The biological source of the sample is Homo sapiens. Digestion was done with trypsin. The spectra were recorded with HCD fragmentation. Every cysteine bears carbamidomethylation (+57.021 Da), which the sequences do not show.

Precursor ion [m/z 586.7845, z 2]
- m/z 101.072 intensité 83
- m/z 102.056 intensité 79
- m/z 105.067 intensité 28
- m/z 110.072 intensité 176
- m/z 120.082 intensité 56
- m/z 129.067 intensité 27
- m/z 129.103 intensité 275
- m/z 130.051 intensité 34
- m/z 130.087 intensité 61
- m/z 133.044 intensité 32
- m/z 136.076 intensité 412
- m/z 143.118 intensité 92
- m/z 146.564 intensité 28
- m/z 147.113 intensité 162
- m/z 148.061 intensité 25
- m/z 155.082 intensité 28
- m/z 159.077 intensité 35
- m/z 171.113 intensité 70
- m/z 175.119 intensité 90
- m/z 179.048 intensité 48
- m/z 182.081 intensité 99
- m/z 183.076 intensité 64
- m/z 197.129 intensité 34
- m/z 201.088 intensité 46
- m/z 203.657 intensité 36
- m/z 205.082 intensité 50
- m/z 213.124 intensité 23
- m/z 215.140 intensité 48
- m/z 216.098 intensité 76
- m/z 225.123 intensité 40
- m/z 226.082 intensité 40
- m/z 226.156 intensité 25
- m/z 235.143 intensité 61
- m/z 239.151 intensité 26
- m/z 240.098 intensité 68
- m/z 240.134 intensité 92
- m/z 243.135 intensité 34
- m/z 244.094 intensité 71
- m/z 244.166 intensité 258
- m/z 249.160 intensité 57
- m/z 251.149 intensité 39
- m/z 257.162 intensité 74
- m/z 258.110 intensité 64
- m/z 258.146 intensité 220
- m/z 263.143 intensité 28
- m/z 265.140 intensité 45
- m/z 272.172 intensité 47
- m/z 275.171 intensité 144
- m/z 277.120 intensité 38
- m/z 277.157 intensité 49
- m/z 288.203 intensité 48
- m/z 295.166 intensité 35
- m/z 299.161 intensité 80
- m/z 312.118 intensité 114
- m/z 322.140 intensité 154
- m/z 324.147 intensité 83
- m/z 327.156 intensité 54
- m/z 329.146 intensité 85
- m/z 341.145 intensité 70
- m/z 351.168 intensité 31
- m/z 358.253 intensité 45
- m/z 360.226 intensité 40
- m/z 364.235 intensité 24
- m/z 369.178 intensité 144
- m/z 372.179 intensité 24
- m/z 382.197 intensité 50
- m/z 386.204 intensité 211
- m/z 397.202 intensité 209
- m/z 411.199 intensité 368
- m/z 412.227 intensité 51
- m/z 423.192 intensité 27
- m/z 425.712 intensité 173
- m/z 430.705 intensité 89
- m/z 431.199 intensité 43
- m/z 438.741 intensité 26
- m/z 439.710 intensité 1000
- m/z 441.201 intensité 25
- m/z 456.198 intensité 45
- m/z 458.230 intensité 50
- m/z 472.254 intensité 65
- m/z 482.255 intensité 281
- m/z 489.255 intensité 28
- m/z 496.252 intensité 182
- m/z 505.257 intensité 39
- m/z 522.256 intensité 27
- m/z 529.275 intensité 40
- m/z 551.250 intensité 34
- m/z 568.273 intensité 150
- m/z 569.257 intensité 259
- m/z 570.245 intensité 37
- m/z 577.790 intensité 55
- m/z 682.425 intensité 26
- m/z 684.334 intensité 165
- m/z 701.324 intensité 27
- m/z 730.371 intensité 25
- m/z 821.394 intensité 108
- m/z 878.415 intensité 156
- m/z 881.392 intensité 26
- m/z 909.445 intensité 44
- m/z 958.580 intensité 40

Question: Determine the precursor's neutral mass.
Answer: 1171.554 Da, i.e. (m/z − 1.00728) × 2.

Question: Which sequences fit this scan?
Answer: DSLRPDHGLY (confidence 90%)

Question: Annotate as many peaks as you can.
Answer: immonium H (110.072); immonium Y (136.076); y1 (182.081); y2-H2O (277.157); y2 (295.166); y6++ (351.168); b7++ (411.199); b8-H2O++ (430.705); b8-NH3++ (431.199); b8++ (439.710); b4 (472.254); b9++ (496.252); y9++ (529.275); p-H2O++ (577.790); b6 (684.334); y6 (701.324); b7 (821.394); b8 (878.415)

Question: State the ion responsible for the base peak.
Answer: m/z: 439.710 | Ion: b8++ | Description: the first 8 residues (DSLRPDHG), charge 2+